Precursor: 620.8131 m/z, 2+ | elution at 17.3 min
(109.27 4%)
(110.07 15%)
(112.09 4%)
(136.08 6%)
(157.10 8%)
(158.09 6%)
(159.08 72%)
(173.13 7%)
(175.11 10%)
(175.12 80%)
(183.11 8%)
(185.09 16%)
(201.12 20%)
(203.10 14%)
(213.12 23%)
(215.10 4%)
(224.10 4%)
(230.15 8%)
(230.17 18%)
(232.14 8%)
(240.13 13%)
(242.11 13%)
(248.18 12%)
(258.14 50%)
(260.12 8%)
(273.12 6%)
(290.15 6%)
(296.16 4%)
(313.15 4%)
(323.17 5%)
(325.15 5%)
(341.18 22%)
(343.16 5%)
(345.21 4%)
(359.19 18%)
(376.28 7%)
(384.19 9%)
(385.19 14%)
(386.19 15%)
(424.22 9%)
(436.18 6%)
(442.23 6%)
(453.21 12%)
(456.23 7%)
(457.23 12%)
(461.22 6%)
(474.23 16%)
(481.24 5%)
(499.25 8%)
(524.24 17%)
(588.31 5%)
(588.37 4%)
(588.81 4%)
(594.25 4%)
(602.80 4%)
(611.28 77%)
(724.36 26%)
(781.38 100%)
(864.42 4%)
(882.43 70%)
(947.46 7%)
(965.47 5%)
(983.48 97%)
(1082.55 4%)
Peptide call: TGVTTGISAYDR (confidence 99%)
Precursor mass error: +1.7 ppm | Explained intensity: 78% | Cleavages seen: 10 of 11 | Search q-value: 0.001 | Protein match: Riboflavin biosynthesis protein RibBA (ribBA, A0A6M4X8P4) | Location: 93-104 | Protein's organism: Oceanidesulfovibrio marinus | Precursor neutral mass: 1239.612 Da | Residues the ladder does not order: T1-G2
Peak identities:
m/z 781.38: y7
m/z 983.48: y9
m/z 175.12: y1
m/z 611.28: y5
m/z 159.08: b2
m/z 882.43: y8
m/z 258.14: b3
m/z 724.36: y6
m/z 341.18: b4-H2O
m/z 201.12: int. VT
m/z 359.19: b4
m/z 524.24: y4
m/z 185.09: int. TT-H2O
m/z 203.10: int. TT
m/z 242.11: int. TTG-H2O
m/z 240.13: b3-H2O
m/z 453.21: y3
m/z 175.11: int. TT-CO
m/z 183.11: int. VT-H2O
m/z 157.10: int. GV
m/z 230.15: a3
m/z 260.12: int. TTG
m/z 499.25: b6-H2O
m/z 173.13: int. VT-CO
m/z 442.23: b5-H2O
m/z 273.12: y2-NH3
m/z 290.15: y2
m/z 136.08: imm(Y)
m/z 436.18: y3-NH3
m/z 158.09: y1-NH3
m/z 965.47: y9-H2O
m/z 1082.55: y10
m/z 864.42: y8-H2O
m/z 112.09: imm(R-NH3)
m/z 594.25: y5-NH3

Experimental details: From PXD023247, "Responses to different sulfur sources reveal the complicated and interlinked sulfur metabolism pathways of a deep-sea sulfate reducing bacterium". Source organism: Oceanidesulfovibrio marinus. The sample: run type: fraction series; strain: CS1; material: cells. Cleavage enzyme: trypsin. The measurements used Q Exactive Plus as the mass spectrometer and HCD for fragmentation.